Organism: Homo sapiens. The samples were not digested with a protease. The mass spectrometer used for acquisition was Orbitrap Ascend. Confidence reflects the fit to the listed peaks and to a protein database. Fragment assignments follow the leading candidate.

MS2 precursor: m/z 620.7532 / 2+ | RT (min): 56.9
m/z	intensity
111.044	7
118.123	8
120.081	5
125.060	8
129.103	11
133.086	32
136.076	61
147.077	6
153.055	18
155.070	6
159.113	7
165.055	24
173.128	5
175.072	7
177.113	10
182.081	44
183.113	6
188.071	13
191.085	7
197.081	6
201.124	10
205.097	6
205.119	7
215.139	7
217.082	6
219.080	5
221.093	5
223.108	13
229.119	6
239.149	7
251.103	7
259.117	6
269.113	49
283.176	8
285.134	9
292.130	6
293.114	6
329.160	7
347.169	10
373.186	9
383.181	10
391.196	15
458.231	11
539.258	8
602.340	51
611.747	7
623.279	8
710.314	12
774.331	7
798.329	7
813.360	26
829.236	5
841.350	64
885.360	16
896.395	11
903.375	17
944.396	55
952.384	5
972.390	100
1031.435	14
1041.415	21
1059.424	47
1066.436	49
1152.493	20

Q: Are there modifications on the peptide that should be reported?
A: Modifications to report: none.

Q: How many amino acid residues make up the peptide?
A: The peptide has 10 residues.

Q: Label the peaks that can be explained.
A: 182.081 (y1), 269.113 (y2), 774.331 (y6), 903.375 (y7), 1066.436 (y8), 175.072 (b2), 623.279 (b5), 710.314 (b6), 841.350 (b7), 972.390 (b8), 1059.424 (b9), 251.103 (y2-H2O), 885.360 (y7-H2O), 1041.415 (b9-H2O), 147.077 (a2), 813.360 (a7), 944.396 (a8), 1031.435 (a9), 611.747 (parent-H2O++), 191.085 (internal-SM-CO), 219.080 (internal-SM), 293.114 (internal-YE), 373.186 (internal-ERS), 136.076 (immonium Y)

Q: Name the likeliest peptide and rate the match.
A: SSYERSMMSY [0.99]

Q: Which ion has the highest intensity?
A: The ion b8 gives the peak at m/z 972.390; it corresponds to the first 8 residues (SSYERSMM), charge 1+.